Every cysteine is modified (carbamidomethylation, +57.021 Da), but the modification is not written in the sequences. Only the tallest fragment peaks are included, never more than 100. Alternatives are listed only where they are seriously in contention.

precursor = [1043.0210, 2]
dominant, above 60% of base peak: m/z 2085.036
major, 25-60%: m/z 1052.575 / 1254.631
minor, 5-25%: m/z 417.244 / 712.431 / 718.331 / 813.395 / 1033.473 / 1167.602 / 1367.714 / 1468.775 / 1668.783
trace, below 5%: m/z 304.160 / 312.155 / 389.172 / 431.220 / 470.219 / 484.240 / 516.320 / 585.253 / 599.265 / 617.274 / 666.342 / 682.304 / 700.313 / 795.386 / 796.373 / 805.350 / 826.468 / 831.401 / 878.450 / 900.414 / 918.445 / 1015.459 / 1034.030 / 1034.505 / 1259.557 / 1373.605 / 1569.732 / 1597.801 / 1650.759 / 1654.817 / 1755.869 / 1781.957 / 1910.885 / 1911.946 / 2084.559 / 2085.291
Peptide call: DTITGETLSDPENPVVLER
ID confidence: firm, 99%
Other candidates: none close
Modifications: none
Intensity explained: 95%
Bonds covered: 14 of 18
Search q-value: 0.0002
Observed mass: 2084.027 Da
Residues the ladder does not order: D1-I3, P11-E12, P14-V15
Matched peaks:
304.160	y2
312.155	b3-H2O
417.244	y3
431.220	b4
470.219	b5-H2O
516.320	y4
599.265	b6-H2O
617.274	b6
700.313	b7-H2O
712.431	y6
718.331	b7
813.395	b8-H2O
826.468	y7
831.401	b8
878.450	y16^2
900.414	b9-H2O
918.445	b9
1015.459	b10-H2O
1033.473	b10
1034.030	parent-H2O^2
1034.505	parent-NH3^2
1052.575	y9
1167.602	y10
1254.631	y11
1259.557	b12
1367.714	y12
1373.605	b13
1468.775	y13
1569.732	b15
1597.801	y14
1650.759	b16-H2O
1654.817	y15
1668.783	b16
1755.869	y16
1910.885	b18
2085.036	parent

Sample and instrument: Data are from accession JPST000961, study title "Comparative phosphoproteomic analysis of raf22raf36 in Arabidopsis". This one is from Arabidopsis thaliana. Enzyme: trypsin. Acquisition instrument: TripleTOF 5600.